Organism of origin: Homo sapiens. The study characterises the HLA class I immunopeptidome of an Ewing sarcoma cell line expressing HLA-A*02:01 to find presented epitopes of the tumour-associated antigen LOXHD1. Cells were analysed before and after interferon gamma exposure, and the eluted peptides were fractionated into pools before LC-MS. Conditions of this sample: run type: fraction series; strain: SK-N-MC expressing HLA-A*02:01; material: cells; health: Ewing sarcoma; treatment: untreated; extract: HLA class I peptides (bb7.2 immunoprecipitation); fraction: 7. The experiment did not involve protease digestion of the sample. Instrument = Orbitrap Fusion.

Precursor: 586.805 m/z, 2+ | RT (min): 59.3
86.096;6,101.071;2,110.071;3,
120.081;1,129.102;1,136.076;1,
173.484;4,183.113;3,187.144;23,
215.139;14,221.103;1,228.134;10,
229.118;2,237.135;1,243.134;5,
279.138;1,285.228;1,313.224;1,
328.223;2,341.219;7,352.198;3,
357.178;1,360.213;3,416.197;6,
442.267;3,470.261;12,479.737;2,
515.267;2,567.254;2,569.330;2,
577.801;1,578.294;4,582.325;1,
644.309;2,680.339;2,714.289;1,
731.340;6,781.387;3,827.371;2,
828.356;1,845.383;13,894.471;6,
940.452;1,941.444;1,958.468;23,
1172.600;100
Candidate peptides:
* TLLNSEVHM[Oxidation]L [0.99]
Modified residues: oxidation on M9
Chemical formula: C50H85N13O17S
Share of listed intensity explained: 85%
Bonds covered: 7 of 9
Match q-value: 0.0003
Precursor neutral mass: 1171.595 Da
Order not shown by the fragments: T1-L2, M9-L10
Annotated peaks: 1172.600 (precursor) | 958.468 (y8) | 187.144 (a2) | 215.139 (b2) | 845.383 (y7) | 228.134 (int LN) | 341.219 (int LLN) | 731.340 (y6) | 86.096 (immonium L/I) | 894.471 (b8) | 416.197 (y3) | 578.294 (precursor-NH3 2+) | 110.071 (immonium H) | 781.387 (y7-CH4SO) | 352.198 (y3-CH4SO) | 442.267 (b4) | 229.118 (int EV) | 479.737 (y8 2+) | 827.371 (y7-H2O) | 644.309 (y5) | 328.223 (b3) | 515.267 (y4) | 577.801 (precursor-H2O 2+) | 828.356 (y7-NH3) | 237.135 (int VH) | 279.138 (y2) | 940.452 (y8-H2O) | 941.444 (y8-NH3)